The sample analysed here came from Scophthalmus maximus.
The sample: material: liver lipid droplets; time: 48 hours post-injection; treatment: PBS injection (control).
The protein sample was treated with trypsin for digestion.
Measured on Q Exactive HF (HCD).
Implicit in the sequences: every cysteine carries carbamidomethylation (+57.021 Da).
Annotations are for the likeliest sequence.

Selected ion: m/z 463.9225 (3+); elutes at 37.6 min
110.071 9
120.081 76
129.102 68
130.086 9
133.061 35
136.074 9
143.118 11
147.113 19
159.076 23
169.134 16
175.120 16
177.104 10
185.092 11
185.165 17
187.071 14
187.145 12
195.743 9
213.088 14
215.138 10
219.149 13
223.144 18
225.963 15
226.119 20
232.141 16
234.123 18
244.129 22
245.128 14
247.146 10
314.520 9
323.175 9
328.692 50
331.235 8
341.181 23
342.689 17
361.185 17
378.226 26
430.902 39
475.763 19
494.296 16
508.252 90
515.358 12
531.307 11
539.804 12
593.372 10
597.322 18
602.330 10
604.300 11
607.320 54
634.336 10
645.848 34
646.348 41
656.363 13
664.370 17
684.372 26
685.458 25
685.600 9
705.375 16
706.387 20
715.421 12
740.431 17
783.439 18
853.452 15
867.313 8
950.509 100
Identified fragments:
950.509,y8
508.252,y4
120.081,Imm-F
607.320,y5
646.348,y11^2 M+1
430.902,y11^3
645.848,y11^2
684.372,b6
341.181,PDK internal
159.076,EG-CO internal
244.129,DK internal
706.387,y6
475.763,y8^2
597.322,y10^2
783.439,b7
361.185,y3
342.689,b6^2
169.134,a2
232.141,y2
175.120,y1
853.452,y7
213.088,PD internal
187.071,EG internal
245.128,PF internal
219.149,FV-CO internal
539.804,y9^2
185.092,PD-CO internal
247.146,FV internal
Proposed peptides:
* VPDKPFVVFEGR (99%)
Modified residues: none; Elemental formula: C66H100N16O17; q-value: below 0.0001; Measured neutral mass: 1388.746 Da